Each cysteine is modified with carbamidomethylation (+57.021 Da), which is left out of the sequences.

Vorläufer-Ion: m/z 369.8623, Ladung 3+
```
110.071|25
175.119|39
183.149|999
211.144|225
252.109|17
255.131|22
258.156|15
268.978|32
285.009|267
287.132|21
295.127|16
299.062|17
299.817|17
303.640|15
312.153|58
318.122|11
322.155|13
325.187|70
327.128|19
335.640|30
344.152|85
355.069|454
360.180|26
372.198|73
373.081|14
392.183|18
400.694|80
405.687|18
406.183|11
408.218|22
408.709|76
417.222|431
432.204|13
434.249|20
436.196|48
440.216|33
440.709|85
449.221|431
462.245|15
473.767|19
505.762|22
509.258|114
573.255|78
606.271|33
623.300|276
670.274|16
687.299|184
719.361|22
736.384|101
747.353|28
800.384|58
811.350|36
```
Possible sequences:
#1 PIPLNHNM(+15.99)R | 0.99
Modifications: oxidation on M8
Mass error: -0.4 ppm
Bond coverage: 8 of 8
From protein: Mediator of RNA polymerase II transcription subunit 1 (MED1, Q15648)
Protein positions: 354-362
Order taken from the database: none
Assignments: 110.071: imm H, 175.119: y1, 183.149: a2, 211.144: b2, 252.109: int(NH), 255.131: y4-CH4SO^2, 258.156: y2-CH4SO, 287.132: y4^2, 299.817: y7^3, 312.153: y5-CH4SO^2, 322.155: y2, 325.187: int(PLN), 335.640: y5-NH3^2, 344.152: y5^2, 372.198: y3-CH4SO, 392.183: y6-NH3^2, 400.694: y6^2, 417.222: y7-CH4SO^2, 436.196: y3, 440.709: y7-NH3^2, 449.221: y7^2, 462.245: int(PLNH), 473.767: y8-CH4SO^2, 505.762: y8^2, 509.258: y4-CH4SO, 573.255: y4, 623.300: y5-CH4SO, 670.274: y5-NH3, 687.299: y5, 736.384: y6-CH4SO, 800.384: y6

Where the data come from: Source organism: Homo sapiens. Note that fragmentation was by HCD.